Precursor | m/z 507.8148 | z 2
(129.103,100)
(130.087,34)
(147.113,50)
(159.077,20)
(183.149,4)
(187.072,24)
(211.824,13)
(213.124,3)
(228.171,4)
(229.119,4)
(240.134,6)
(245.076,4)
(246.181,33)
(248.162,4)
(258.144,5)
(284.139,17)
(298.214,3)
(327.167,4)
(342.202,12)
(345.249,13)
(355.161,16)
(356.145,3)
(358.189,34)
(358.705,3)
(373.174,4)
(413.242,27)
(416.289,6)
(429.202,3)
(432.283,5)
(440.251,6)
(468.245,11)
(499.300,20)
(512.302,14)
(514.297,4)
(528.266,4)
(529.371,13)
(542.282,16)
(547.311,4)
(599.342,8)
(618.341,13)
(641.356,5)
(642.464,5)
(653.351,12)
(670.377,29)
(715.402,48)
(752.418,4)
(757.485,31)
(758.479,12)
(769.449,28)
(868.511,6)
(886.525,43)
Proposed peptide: KEDILAVVK
Match confidence: almost certain, 99%
Precursor error: +2.9 ppm; Intensity explained: 67%; Cleavages seen: 8 of 8; Neutral mass: 1013.615 Da; Stretches of unproven order: none
Peak annotations: 129.10 is y1-H2O+; 147.11 is y1+; 886.53 is y8+; 130.09 is y1-NH3+; 246.18 is y2+; 757.49 is y7+; 670.38 is b6+; 769.45 is b7+; 413.24 is internal DILA; 499.30 is prec-NH3++; 355.16 is b3-H2O+; 529.37 is y5+; 345.25 is y3+; 653.35 is b6-NH3+; 342.20 is internal DIL; 468.25 is b4-H2O+; 599.34 is b5+; 240.13 is b2-H2O+; 416.29 is y4+; 868.51 is b8+; 258.14 is b2+; 642.46 is y6+; 228.17 is y2-H2O+; 752.42 is b7-NH3+; 373.17 is b3+; 229.12 is internal DI; 245.08 is internal ED; 298.21 is internal ILA; 356.15 is b3-NH3+

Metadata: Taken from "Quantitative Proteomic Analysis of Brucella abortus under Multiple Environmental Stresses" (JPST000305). Organism(s): Brucella abortus. Recorded for this sample: strain: 104-M; material: cells. Proteolytic enzyme: trypsin. Acquisition instrument: Q Exactive.